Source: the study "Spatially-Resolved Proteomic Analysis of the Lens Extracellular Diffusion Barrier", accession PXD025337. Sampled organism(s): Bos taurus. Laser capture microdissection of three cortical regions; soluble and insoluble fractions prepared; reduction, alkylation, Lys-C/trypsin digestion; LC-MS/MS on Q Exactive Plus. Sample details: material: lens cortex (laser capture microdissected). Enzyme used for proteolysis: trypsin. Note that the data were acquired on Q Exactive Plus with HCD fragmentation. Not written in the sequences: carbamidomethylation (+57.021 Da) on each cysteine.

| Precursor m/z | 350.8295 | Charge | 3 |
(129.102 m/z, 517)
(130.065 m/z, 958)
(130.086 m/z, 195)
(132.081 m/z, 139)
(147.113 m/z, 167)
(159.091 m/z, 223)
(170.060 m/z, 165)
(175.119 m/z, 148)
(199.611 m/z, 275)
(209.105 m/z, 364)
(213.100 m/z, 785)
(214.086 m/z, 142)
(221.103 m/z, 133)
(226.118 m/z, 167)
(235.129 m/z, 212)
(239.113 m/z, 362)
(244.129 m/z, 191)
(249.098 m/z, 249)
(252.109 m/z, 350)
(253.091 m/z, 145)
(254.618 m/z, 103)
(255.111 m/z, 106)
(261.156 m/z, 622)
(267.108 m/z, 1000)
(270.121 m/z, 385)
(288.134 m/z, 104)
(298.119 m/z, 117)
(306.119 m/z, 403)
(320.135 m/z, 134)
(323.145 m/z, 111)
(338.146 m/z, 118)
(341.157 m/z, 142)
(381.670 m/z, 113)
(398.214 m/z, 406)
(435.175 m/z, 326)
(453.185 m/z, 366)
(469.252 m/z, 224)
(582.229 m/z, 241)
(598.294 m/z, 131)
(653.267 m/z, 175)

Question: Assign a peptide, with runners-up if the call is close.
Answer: HEWEAHNK
Probability: 0.99

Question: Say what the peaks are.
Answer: {"129.102": "y1-H2O", "130.086": "y1-NH3", "147.113": "y1", "159.091": "imm. W", "199.611": "y3(2+)", "235.129": "y4(2+)", "239.113": "a2", "244.129": "y2-NH3", "249.098": "b2-H2O", "252.109": "int HN", "261.156": "y2", "267.108": "b2", "320.135": "int EAH-H2O", "323.145": "int AHN", "338.146": "int EAH", "398.214": "y3", "435.175": "b3-H2O", "453.185": "b3", "469.252": "y4", "582.229": "b4", "598.294": "y5", "653.267": "b5"}

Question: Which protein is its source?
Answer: Spectrin beta chain (SPTBN1, A0A3Q1MXU7), residues 2207 to 2214.